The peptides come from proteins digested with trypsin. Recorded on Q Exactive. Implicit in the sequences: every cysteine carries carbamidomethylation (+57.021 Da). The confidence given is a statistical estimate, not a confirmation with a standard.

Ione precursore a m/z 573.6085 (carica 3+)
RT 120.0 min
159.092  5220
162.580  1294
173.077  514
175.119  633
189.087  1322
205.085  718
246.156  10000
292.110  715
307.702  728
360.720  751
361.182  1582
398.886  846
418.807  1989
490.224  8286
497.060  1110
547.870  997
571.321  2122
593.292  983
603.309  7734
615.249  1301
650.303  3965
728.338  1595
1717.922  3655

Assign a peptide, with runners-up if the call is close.
1) DTFNHLTTWLEDAR (prob. 0.99)

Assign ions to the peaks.
immonium W: 159.092
y1: 175.119
a2: 189.087
y2: 246.156
y3: 361.182
y4: 490.224
y5: 603.309
b5: 615.249
b6: 728.338

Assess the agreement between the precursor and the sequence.
The deviation from the calculated m/z of 573.6093 is -1.4 ppm.